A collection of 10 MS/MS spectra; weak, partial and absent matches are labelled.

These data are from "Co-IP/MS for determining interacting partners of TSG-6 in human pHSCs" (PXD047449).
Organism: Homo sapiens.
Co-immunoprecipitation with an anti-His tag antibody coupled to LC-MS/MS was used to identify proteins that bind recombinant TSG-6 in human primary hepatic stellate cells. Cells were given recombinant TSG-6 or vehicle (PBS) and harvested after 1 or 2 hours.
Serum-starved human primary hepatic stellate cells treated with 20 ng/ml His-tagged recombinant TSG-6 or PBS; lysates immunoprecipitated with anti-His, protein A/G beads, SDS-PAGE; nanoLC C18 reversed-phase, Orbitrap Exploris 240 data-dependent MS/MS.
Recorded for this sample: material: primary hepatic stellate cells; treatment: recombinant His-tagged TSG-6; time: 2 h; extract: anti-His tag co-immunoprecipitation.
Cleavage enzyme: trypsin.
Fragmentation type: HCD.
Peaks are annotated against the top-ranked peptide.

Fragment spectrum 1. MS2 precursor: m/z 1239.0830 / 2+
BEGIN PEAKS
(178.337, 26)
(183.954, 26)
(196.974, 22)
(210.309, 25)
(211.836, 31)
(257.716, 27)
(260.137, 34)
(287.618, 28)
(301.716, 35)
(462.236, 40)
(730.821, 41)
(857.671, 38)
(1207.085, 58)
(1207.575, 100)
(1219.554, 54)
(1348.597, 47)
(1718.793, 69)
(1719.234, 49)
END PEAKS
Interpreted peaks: 462.236 [y4] | 1219.554 [y10] | 1348.597 [y11 +E] | 1718.793 [y14 +QEL] | 1207.085 [precursor-CH4SO 2+]
Call: KM(ox)QQNIQELEEQLEEEESAR - 0.60

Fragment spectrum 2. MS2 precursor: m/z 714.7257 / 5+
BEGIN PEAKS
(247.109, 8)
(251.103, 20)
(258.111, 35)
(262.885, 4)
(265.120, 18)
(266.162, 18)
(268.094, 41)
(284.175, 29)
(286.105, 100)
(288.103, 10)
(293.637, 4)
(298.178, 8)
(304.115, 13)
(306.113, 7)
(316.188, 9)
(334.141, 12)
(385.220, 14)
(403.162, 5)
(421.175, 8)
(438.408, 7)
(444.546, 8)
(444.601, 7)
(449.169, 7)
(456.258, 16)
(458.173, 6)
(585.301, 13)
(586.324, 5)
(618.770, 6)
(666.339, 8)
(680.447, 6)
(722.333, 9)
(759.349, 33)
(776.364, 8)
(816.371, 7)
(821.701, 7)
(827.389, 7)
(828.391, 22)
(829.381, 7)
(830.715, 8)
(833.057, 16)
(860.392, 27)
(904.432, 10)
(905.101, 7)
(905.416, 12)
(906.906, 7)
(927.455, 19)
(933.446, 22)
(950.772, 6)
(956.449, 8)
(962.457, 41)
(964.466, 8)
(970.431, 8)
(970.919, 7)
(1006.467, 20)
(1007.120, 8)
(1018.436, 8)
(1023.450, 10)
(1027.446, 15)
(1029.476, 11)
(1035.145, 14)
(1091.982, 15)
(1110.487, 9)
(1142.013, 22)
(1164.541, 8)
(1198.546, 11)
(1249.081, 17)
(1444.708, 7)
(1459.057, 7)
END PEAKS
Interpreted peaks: 284.175 [y2 +HK] | 385.220 [y3 +T] | 456.258 [y4 +A] | 585.301 [y5 +E] | 759.349 [y6 +C(pam)] | 860.392 [y7 +T] | 1023.450 [y8 +Y] | 1110.487 [y9 +S] | 905.416 [y14 2+] | 1027.446 [y16 2+ +DE] | 1142.013 [y18 2+ +TK] | 1198.546 [y19 2+ +L] | 1249.081 [y20 2+ +T] | 833.057 [y20 3+] | 904.432 [y22 3+ +TL] | 933.446 [y23 3+ +S] | 962.457 [y24 3+ +S] | 1035.145 [y26 3+ +SM] | 304.115 [b3 +DST] | 816.371 [b15 2+] | 266.162 [y2-H2O] | 286.105 [b3-H2O] | 449.169 [b4-H2O] | 1018.436 [b18-NH3 2+] | 1164.541 [b20-H2O 2+] | 247.109 [internal-TY-H2O] | 251.103 [internal-YS] | 265.120 [internal-TY] | 288.103 [internal-SMS-H2O] | 298.178 [internal-TLT-H2O] | 306.113 [internal-SMS] | 316.188 [internal-TLT]
Call: DSTYSMSSTLTLTKDEYERHNSYTC(pam)EATHK - 0.99
Elemental formula: C149H229N41O57S2
Monoisotopic mass: 3568.5722 Da
Residues the ladder does not order: D1-T3, S5-M6, T9-L10, T13-K14, Y17-N21, H29-K30

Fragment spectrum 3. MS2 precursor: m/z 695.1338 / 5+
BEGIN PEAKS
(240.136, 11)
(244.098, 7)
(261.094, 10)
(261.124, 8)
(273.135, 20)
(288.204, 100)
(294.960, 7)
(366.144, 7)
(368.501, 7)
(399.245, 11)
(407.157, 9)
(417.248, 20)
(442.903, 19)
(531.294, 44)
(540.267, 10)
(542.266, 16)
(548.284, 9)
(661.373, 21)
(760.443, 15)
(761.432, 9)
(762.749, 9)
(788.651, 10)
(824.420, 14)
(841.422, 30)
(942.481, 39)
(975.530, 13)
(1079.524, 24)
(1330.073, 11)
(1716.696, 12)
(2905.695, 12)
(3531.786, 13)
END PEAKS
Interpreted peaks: 288.204 [y2 +LR] | 417.248 [y3 +E] | 531.294 [y4 +N] | 841.422 [y6 +FY] | 942.481 [y7 +T] | 1079.524 [y8 +H] | 540.267 [y8 2+] | 261.124 [b2 +YP] | 407.157 [internal-YNE]
Call: YPIEHGVVTNWDDM(ox)EKIWYHTFYNELR - 0.90
Elemental formula: C161H223N39O46S
Monoisotopic mass: 3470.6030 Da
Protein: Beta-actin-like protein 2 (ACTBL2, Q562R1)
Residues the ladder does not order: Y1-P2, I3-Y19, F22-Y23, L26-R27

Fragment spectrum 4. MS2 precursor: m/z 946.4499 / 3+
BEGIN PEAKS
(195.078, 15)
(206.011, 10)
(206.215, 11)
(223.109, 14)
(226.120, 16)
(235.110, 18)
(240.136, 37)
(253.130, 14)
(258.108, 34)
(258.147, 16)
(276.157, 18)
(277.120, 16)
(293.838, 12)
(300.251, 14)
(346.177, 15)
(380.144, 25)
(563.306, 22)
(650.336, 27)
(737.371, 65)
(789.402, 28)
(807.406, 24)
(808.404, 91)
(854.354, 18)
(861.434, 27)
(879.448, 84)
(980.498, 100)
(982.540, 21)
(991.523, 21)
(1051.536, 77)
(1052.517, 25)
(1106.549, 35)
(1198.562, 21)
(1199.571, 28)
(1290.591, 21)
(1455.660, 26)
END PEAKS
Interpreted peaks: 276.157 [y2 +EK] | 563.306 [y5 +SSL] | 650.336 [y6 +S] | 737.371 [y7 +S] | 808.404 [y8 +A] | 879.448 [y9 +A] | 980.498 [y10 +T] | 1051.536 [y11 +A] | 1198.562 [y12 +M(ox)] | 1455.660 [y14 +QE] | 1290.591 [y23 2+] | 258.147 [b2 +EK] | 807.406 [b6] | 991.523 [b8 +AL] | 1106.549 [b9 +D] | 240.136 [b2-H2O] | 789.402 [b6-H2O] | 861.434 [b7-NH3] | 258.108 [internal-EQ] | 277.120 [internal-FE] | 1199.571 [y12 isotope]
Call: EKLC(pam)YVALDFEQEM(ox)ATAASSSSLEK - 0.99
Elemental formula: C121H193N29O45S2
Monoisotopic mass: 2836.3147 Da
Residues the ladder does not order: E1-K2, L3-V6, A7-L8, F10-E11, Q12-E13, S21-L23, E24-K25

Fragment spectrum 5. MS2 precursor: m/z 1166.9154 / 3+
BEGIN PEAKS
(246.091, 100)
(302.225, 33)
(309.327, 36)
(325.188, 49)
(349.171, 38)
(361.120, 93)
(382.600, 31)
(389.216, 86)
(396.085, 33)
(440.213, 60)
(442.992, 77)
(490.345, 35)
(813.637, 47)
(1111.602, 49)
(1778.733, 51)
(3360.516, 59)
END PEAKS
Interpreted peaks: 389.216 [y3 +VDR] | 246.091 [b2 +NM] | 361.120 [b3 +D] | 325.188 [internal-PLN] | 440.213 [internal-DPLN]
Call: NMDPLNDNVATLLHQSSDRFVAELWKDVDR - 0.60

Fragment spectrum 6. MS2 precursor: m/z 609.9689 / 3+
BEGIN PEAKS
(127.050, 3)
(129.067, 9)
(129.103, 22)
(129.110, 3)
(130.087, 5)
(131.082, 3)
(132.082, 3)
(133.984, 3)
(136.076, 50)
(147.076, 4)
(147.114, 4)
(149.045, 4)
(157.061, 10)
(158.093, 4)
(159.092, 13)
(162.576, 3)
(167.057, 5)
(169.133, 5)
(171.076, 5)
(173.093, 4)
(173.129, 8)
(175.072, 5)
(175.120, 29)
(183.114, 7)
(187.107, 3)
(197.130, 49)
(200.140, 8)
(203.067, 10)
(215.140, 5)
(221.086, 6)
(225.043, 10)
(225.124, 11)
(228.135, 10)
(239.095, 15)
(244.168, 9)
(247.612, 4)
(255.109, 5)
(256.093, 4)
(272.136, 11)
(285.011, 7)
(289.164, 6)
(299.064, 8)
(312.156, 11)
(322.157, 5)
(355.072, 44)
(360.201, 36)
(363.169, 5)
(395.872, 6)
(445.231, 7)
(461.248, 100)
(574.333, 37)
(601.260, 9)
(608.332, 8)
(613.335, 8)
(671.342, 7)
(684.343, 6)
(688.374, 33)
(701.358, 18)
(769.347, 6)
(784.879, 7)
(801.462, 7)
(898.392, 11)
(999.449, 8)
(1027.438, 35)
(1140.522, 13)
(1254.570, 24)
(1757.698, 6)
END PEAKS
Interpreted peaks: 175.120 [y1 +R] | 289.164 [y2 +N] | 360.201 [y3 +A] | 461.248 [y4 +T] | 574.333 [y5 +L] | 688.374 [y6 +N] | 801.462 [y7 +L] | 608.332 [y10 2+ +REE] | 701.358 [y12 2+ +GE] | 225.124 [b2 +(pyro)-QI] | 312.156 [b3 +S] | 769.347 [b7] | 898.392 [b8 +E] | 1027.438 [b9 +E] | 1140.522 [b10 +L] | 1254.570 [b11 +N] | 158.093 [y1-NH3] | 272.136 [y2-NH3] | 197.130 [a2] | 173.093 [internal-TA] | 175.072 [internal-SD-CO] | 200.140 [internal-LN-CO] | 203.067 [internal-SD] | 215.140 [internal-LT] | 228.135 [internal-LN]
Call: (pyro)-QISDGEREELNLTANR - 0.99
Elemental formula: C74H122N24O30
Monoisotopic mass: 1826.8759 Da
Protein: BAG family molecular chaperone regulator 2 (BAG2, O95816)
Residues the ladder does not order: Q1-I2, G5-E6

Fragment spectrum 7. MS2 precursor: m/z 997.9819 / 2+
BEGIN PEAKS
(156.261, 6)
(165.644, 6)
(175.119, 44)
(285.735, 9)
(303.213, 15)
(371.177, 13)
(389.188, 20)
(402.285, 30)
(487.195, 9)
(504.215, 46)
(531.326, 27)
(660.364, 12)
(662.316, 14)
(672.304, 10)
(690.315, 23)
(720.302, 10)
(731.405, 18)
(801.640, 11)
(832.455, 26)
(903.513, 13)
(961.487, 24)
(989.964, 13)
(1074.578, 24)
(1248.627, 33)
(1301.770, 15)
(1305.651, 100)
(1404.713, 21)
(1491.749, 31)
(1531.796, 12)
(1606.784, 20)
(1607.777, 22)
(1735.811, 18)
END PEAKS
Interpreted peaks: 175.119 [y1 +R] | 303.213 [y2 +K] | 402.285 [y3 +V] | 531.326 [y4 +E] | 660.364 [y5 +E] | 731.405 [y6 +A] | 832.455 [y7 +T] | 961.487 [y8 +E] | 1074.578 [y9 +L] | 1248.627 [y10 +C(pam)] | 1305.651 [y11 +G] | 1404.713 [y12 +V] | 1491.749 [y13 +S] | 1606.784 [y14 +D] | 1735.811 [y15 +E] | 389.188 [b3 +KME] | 504.215 [b4 +D] | 690.315 [b6 +SV] | 371.177 [b3-H2O] | 487.195 [b4-NH3] | 672.304 [b6-H2O] | 662.316 [a6] | 1607.777 [y14 isotope]
Call: KMEDSVGC(pam)LETAEEVKR - 0.99
Elemental formula: C81H139N23O31S2
Monoisotopic mass: 1993.9449 Da
Protein: Myosin-9 (MYH9, P35579)
Residues the ladder does not order: K1-M2

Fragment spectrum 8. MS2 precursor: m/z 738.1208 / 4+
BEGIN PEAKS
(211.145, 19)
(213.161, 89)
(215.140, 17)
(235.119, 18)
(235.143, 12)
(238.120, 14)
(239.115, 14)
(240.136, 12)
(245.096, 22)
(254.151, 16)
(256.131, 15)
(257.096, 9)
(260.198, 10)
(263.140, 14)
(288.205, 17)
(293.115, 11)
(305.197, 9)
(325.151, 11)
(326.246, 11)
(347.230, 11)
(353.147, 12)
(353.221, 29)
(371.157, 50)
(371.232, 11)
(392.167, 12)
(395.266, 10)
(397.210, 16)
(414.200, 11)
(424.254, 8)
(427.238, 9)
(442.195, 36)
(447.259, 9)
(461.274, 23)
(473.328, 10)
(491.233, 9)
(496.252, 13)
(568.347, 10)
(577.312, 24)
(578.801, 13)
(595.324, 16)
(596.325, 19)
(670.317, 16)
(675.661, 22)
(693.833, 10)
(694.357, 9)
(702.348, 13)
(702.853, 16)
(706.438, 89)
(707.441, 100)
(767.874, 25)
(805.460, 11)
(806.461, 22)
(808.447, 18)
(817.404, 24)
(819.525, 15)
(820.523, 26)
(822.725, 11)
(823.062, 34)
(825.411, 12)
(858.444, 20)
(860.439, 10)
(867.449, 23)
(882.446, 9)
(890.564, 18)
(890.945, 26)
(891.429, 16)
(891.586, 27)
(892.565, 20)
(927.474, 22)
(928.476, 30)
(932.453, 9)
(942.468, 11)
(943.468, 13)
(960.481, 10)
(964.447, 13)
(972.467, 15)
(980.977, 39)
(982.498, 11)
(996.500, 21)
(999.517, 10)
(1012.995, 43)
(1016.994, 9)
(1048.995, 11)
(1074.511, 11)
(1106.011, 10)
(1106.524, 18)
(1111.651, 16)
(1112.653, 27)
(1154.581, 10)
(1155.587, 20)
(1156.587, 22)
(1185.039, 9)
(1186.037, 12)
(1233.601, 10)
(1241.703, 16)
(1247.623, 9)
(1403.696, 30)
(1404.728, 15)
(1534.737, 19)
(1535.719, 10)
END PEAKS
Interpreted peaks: 260.198 [y2 +LK] | 347.230 [y3 +S] | 461.274 [y4 +N] | 867.449 [y7 +KYD] | 996.500 [y8 +E] | 1247.623 [y10 +NH] | 1403.696 [y12 +GV] | 702.348 [y12 2+] | 1534.737 [y13 +M] | 767.874 [y13 2+] | 817.404 [y14 2+ +V] | 890.945 [y15 2+ +F] | 964.447 [y16 2+ +M(ox)] | 1012.995 [y17 2+ +P] | 675.661 [y17 3+] | 1106.011 [y19 2+ +DA] | 1185.039 [y21 2+ +SA] | 822.725 [y22 3+ +P] | 213.161 [b2 +VI] | 326.246 [b3 +I] | 693.833 [y12-NH3 2+] | 932.453 [y16-CH4SO 2+] | 395.266 [b4-H2O] | 238.120 [internal-SAP-H2O] | 256.131 [internal-SAP] | 371.157 [internal-PSAD] | 392.167 [internal-PM(ox)F] | 442.195 [internal-PSADA] | 491.233 [internal-PM(ox)FV] | 702.853 [y12 2+ isotope]
Call: VIISAPSADAPM(ox)FVMGVNHEKYDNSLK - 0.99
Elemental formula: C130H205N33O41S2
Monoisotopic mass: 2948.4412 Da
Protein: Glyceraldehyde-3-phosphate dehydrogenase (GAPDH, P04406)
Residues the ladder does not order: V1-I2, S4-A5, S7-A8, D9-A10, G16-V17, N18-H19, K21-D23, L26-K27

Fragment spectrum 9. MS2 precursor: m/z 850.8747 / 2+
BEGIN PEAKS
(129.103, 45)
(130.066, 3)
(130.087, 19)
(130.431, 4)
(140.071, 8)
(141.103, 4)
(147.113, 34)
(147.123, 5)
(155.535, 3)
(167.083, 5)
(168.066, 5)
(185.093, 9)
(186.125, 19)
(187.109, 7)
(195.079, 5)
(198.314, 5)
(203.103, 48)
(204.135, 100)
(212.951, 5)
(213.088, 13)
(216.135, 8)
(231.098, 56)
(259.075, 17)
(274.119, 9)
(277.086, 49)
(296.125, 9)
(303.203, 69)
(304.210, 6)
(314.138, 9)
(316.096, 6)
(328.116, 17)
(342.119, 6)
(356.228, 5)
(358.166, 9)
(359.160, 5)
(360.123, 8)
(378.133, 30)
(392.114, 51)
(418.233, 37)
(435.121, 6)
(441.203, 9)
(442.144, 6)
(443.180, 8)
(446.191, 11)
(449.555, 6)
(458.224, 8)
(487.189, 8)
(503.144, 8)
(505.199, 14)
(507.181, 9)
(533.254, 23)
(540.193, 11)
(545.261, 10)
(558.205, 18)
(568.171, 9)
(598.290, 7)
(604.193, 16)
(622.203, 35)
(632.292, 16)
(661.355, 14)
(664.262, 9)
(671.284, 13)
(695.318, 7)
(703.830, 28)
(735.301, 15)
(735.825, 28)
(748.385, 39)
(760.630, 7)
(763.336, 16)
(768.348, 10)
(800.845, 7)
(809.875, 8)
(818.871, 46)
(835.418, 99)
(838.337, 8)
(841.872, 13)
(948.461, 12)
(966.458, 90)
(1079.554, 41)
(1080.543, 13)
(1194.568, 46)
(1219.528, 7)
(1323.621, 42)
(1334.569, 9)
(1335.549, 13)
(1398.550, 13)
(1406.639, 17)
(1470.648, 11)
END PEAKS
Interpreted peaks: 147.113 [y1 +K] | 204.135 [y2 +G] | 303.203 [y3 +V] | 418.233 [y4 +D] | 533.254 [y5 +D] | 661.355 [y6 +K] | 748.385 [y7 +S] | 835.418 [y8 +S] | 966.458 [y9 +M] | 1079.554 [y10 +L] | 1194.568 [y11 +D] | 1323.621 [y12 +E] | 1470.648 [y13 +M(ox)] | 735.825 [y13 2+] | 231.098 [b2 +TE] | 378.133 [b3 +M(ox)] | 507.181 [b4 +E] | 622.203 [b5 +D] | 735.301 [b6 +L] | 1398.550 [b12] | 129.103 [y1-H2O] | 130.087 [y1-NH3] | 186.125 [y2-H2O] | 187.109 [y2-NH3] | 948.461 [y9-H2O] | 703.830 [y13-CH4SO 2+] | 213.088 [b2-H2O] | 314.138 [b3-CH4SO] | 360.123 [b3-H2O] | 443.180 [b4-CH4SO] | 558.205 [b5-CH4SO] | 604.193 [b5-H2O] | 203.103 [a2] | 818.871 [precursor-CH4SO 2+] | 841.872 [precursor-H2O 2+] | 216.135 [internal-SK] | 259.075 [internal-EM(ox)-H2O] | 277.086 [internal-EM(ox)] | 359.160 [internal-KDD] | 392.114 [internal-M(ox)ED] | 446.191 [internal-SKDD] | 458.224 [internal-KDDV] | 505.199 [internal-M(ox)EDL]
Call: TEM(ox)EDLMSSKDDVGK - 0.99
Elemental formula: C67H113N17O30S2
Monoisotopic mass: 1699.7281 Da
Protein: Myosin-9 (MYH9, P35579)
Residues the ladder does not order: T1-E2

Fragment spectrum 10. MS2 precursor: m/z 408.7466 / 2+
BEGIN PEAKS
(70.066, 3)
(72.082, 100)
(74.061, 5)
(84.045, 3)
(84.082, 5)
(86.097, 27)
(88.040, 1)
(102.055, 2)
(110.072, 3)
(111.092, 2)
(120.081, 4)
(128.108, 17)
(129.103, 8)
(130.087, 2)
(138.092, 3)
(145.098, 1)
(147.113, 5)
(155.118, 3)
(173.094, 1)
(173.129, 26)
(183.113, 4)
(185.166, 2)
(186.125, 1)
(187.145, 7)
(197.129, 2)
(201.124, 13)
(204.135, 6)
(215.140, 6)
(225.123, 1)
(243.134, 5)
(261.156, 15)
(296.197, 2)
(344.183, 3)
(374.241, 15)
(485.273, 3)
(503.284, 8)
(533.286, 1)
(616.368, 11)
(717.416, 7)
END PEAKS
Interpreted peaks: 147.113 [y1 +K] | 204.135 [y2 +G] | 261.156 [y3 +G] | 374.241 [y4 +L] | 503.284 [y5 +E] | 616.368 [y6 +L] | 717.416 [y7 +T] | 201.124 [b2 +VT] | 129.103 [y1-H2O] | 130.087 [y1-NH3] | 186.125 [y2-H2O] | 485.273 [y5-H2O] | 183.113 [b2-H2O] | 296.197 [b3-H2O] | 173.129 [a2] | 187.145 [internal-TL-CO] | 197.129 [internal-TL-H2O] | 215.140 [internal-TL] | 225.123 [internal-LE-H2O] | 243.134 [internal-LE] | 344.183 [internal-TLE] | 72.082 [imm. V] | 74.061 [imm. T] | 84.045 [imm. E-H2O] | 84.082 [imm. K-NH3] | 86.097 [imm. L/I] | 102.055 [imm. E]
Call: VTLELGGK - 0.99
Elemental formula: C36H65N9O12
Monoisotopic mass: 815.4753 Da
Residues the ladder does not order: none